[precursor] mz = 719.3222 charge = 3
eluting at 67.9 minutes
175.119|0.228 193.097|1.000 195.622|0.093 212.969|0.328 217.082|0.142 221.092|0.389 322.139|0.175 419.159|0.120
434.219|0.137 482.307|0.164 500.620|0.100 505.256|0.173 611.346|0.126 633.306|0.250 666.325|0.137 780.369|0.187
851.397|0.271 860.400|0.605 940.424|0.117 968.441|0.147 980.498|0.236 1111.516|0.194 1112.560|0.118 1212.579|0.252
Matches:
1. GYTDPDTGHTMSLFQAMQR (confidence 0.99)
Error: -0.7 ppm
Explained intensity: 75%
Taxon: Bos taurus
Precursor neutral mass: 2154.945 Da
Annotated peaks: 175.119: y1, 434.219: y3, 505.256: y4, 633.306: y5, 980.498: y8, 1212.579: y10, 860.400: y15 2+, 968.441: y17 2+, 221.092: b2, 322.139: b3, 666.325: y11-H2O 2+, 851.397: y15-H2O 2+, 419.159: b4-H2O, 193.097: a2, 217.082: internal TD

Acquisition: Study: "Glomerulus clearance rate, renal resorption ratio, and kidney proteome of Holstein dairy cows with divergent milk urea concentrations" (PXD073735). Sample: Bos taurus. Conditions of this sample: strain: German Holstein; material: kidney cortex and medulla; medium: total mixed ration, 15% crude protein. Digested with trypsin. Data acquired on Q Exactive HF.